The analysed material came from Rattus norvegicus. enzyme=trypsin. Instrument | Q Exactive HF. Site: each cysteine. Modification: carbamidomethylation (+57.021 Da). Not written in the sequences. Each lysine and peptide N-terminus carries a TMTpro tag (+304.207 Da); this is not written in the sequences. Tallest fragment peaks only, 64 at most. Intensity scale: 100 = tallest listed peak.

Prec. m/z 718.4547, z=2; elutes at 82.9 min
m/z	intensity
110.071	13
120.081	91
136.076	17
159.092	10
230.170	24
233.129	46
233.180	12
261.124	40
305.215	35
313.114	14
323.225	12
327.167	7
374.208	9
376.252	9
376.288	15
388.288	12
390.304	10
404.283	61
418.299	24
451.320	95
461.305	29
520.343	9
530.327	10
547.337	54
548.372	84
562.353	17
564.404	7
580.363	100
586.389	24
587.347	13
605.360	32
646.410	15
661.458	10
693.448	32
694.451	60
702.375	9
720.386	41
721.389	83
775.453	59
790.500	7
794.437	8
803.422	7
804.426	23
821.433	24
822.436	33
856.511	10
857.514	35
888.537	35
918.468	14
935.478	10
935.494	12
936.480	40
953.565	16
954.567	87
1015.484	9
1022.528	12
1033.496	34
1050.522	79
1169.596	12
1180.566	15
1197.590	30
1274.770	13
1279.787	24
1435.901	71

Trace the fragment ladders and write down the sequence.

The neutral mass of the precursor (m/z 718.4547, 2+) is 1434.895 Da.

The y series goes from the C-terminus, and its starting value is water plus a proton (19.018):
y1 451.320: +432.302 = K(+304.21)
y2 548.372: +97.052 = P
y3 661.458: +113.086 = L/I
y4 790.500: +129.042 = E
MH+ minus the last y ion: 645.40 = a stretch that the mass alone does not identify

b series, read from the N-terminus, starting from a proton (1.007):
b1 418.299: +417.292 = L/I with the terminal +304.21
b2 547.337: +129.038 = E
b3 646.410: +99.073 = V
b4 775.453: +129.043 = E
b5 888.537: +113.084 = L/I
Final b -> MH+ less water: 529.35 = possibly K(+304.21) + P (order not shown)

Spectrum assigned to IEVEIPK (calc. 1434.894 Da). Telling L from I takes more than these masses.

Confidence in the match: near certain
Peak assignments: y1 at 451.320 | y2 at 548.372 | y3 at 661.458 | y4 at 790.500 | b1 at 418.299 | b2 at 547.337 | b3 at 646.410 | b4 at 775.453 | b5 at 888.537 | a1 at 390.304 | prec at 1435.901 | tag ion at 305.215
Likely co-fragmented peptide: VGSGDTNNFPYLEK, charge 3, m/z 717.05; its peaks: b2 at 461.305 | y2 at 580.363 | b4 at 605.360 | y3 at 693.448 | b5 at 720.386 | b6 at 821.433 | y4 at 856.511 | b7 at 935.478 | y5 at 953.565